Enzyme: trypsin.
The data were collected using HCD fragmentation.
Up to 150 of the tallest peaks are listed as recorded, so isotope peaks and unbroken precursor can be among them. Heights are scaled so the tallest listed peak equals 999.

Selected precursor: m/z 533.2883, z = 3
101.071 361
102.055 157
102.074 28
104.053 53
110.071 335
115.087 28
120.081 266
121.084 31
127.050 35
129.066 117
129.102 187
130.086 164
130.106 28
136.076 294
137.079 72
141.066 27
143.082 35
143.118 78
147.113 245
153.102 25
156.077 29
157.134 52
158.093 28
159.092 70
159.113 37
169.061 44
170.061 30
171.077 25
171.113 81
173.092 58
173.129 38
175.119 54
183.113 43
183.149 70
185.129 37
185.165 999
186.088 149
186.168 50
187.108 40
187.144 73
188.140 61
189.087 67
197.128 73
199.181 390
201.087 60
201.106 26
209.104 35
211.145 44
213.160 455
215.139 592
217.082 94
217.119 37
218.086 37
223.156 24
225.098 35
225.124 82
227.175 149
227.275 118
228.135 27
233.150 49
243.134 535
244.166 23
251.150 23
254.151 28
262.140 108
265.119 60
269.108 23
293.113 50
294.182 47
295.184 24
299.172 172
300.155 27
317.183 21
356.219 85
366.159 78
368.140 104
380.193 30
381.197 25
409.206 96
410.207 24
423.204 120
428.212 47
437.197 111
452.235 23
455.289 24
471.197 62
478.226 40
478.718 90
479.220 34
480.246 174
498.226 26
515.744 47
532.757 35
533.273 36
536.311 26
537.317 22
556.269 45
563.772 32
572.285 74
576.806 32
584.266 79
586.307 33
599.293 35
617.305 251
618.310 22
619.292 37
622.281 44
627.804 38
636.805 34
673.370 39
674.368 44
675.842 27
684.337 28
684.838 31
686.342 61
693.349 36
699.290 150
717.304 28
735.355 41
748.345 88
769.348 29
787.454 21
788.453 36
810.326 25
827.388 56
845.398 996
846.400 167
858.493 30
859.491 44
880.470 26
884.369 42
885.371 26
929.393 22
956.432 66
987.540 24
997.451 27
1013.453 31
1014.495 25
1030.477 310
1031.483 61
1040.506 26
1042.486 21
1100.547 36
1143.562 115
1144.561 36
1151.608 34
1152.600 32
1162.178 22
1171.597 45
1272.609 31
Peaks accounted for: y1 +K = 147.113; y2 +D = 262.140; y3 +F = 409.206; y4 +A = 480.246; y5 +H = 617.305; y6 +M = 748.345; y7 +P = 845.398; y7(2+) = 423.204; y9 +GQ = 1030.477; y9(2+) = 515.744; y10 +L = 1143.562; y10(2+) = 572.285; y11 +E = 1272.609; y11(2+) = 636.805; y12(2+) +L = 693.349; b2 +VL = 213.160; b4 +LE = 455.289; y1-H2O = 129.102; y1-NH3 = 130.086; y5-H2O = 599.293; y6-NH3(2+) = 366.159; y7-H2O = 827.388; y8-NH3 = 956.432; y8-H2O(2+) = 478.226; y8-NH3(2+) = 478.718; y9-NH3 = 1013.453; y10-NH3(2+) = 563.772; y11-H2O(2+) = 627.804; y12-H2O(2+) = 684.337; y12-NH3(2+) = 684.838; a2 = 185.165; internal LG-CO = 143.118; internal GQ-CO = 158.093; internal LG = 171.113; internal GQ = 186.088; internal LL-CO = 199.181; internal HA = 209.104; internal LE-CO = 215.139; internal LE-H2O = 225.124; internal LL = 227.175; internal LE = 243.134; internal MH = 269.108; internal LGQ = 299.172; internal ELG = 300.155; internal LLE = 356.219; internal ELGQ = 428.212; internal PMHA = 437.197; internal HAFD = 471.197; internal PMHAF = 584.266; internal PMHAFD = 699.290; imm(Q) = 101.071; imm(E) = 102.055; imm(M) = 104.053; imm(H) = 110.071; imm(F) = 120.081; imm(Q) M+1 = 102.074; imm(F) M+1 = 121.084; y1-H2O M+1 = 130.106; a2 M+1 = 186.168; y3 M+1 = 410.207; y8-NH3(2+) M+1 = 479.220; y5 M+1 = 618.310; y7 M+1 = 846.400; y9 M+1 = 1031.483; y10 M+1 = 1144.561
Candidates, best first:
1. VLLELGQPMHAFDK, probability 99%
Modified residues: none
Calculated mass: 1596.8334 Da
Intensity explained: 72%
Backbone bonds with an ion: 11 of 13
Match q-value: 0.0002
Specificity: one end was not made by the enzyme
Residues the ladder does not order: V1-L2, G6-Q7